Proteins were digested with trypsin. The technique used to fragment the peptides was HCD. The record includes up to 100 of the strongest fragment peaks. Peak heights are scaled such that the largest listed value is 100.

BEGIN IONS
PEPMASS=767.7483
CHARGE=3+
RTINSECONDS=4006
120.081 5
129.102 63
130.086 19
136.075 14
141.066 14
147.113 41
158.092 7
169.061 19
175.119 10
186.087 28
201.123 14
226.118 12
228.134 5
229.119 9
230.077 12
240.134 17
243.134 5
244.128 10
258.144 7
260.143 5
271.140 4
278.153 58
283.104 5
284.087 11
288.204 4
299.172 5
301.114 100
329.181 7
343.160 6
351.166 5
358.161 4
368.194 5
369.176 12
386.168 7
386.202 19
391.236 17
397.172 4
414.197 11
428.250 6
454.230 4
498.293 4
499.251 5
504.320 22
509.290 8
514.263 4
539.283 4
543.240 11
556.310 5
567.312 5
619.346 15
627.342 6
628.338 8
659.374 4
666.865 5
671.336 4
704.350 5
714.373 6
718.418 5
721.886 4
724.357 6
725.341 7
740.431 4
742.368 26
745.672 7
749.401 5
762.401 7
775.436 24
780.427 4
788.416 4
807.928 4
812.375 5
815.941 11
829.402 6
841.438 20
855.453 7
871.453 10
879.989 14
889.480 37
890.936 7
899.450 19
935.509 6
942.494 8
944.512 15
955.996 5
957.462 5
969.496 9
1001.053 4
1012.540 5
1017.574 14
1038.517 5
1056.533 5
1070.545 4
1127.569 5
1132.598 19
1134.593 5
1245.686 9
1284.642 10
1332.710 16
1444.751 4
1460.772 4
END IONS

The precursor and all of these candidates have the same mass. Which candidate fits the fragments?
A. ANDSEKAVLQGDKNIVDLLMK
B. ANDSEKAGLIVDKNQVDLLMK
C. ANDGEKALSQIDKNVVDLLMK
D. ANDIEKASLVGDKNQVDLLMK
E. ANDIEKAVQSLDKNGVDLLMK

Candidate E. How many b and y ions match? 14 for A, 12 for B, 13 for C, 22 for D and 33 for E.

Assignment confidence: strong, 90%
Interpreted peaks: 147.11 = y1; 278.15 = y2; 391.24 = y3; 504.32 = y4; 619.35 = y5; 718.42 = y6; 775.44 = y7; 889.48 = y8; 1017.57 = y9; 509.29 = y9++; 1132.60 = y10; 1245.69 = y11; 1332.71 = y12; 666.87 = y12++; 1460.77 = y13; 780.43 = y14++; 815.94 = y15++; 879.99 = y16++; 944.51 = y17++; 1001.05 = y18++; 186.09 = b2; 301.11 = b3; 414.20 = b4; 543.24 = b5; 671.34 = b6; 742.37 = b7; 841.44 = b8; 969.50 = b9; 1056.53 = b10; 1284.64 = b12; 899.45 = b17++; 956.00 = b18++; 1012.54 = b19++; 129.10 = y1-H2O; 130.09 = y1-NH3; 260.14 = y2-H2O; 721.89 = y13-H2O++; 935.51 = y17-H2O++; 169.06 = b2-NH3; 283.10 = b3-H2O; 284.09 = b3-NH3; 397.17 = b4-NH3; 724.36 = b7-H2O; 725.34 = b7-NH3; 1038.52 = b10-H2O; 890.94 = b17-NH3++; 158.09 = a2; 386.20 = a4; 714.37 = a7; 201.12 = int. SL; 228.13 = int. VQ; 229.12 = int. DI; 230.08 = int. ND; 240.13 = int. EK-H2O; 243.13 = int. IE; 244.13 = int. DK; 258.14 = int. EK; 271.14 = int. NGV; 299.17 = int. AVQ; 329.18 = int. EKA; 343.16 = int. NDI; 358.16 = int. DIE; 386.17 = int. NGVD; 428.25 = int. EKAV